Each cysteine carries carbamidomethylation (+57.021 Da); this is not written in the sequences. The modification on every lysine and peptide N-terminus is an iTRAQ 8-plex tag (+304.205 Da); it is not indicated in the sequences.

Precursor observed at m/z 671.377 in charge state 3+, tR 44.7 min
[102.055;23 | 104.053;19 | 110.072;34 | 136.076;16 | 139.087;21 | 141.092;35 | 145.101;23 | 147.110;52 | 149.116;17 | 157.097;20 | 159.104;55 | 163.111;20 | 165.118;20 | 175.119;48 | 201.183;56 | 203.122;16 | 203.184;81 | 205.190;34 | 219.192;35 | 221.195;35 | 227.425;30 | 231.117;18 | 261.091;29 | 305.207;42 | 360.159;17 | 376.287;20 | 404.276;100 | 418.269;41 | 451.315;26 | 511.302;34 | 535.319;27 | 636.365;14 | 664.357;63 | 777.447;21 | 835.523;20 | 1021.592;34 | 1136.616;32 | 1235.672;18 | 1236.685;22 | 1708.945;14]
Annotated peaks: 175.12 y1 +R; 835.52 y4 +EKV; 418.27 y4^2; 1021.59 y6 +AD; 511.30 y6^2; 1136.62 y7 +D; 1235.67 y8 +V; 404.28 b1 +V; 535.32 b2 +M; 664.36 b3 +E; 777.45 b4 +I; 376.29 a1; 636.37 a3; 102.06 immonium E; 104.05 immonium M; 1236.69 y8 iso1
ID: VMEIVDADEKVR (0.99)
Modifications: only the fixed ones | Share of listed intensity explained: 42% | Bond coverage: 8 of 11 | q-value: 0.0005

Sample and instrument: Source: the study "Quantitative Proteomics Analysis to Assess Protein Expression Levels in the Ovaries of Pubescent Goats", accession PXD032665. The origin of the sample is Capra hircus. The sample: strain: Anhui white goat; material: ovary; itraq mix: prepubertal and pubertal ovaries. Proteolysis: trypsin. Run on Q Exactive HF.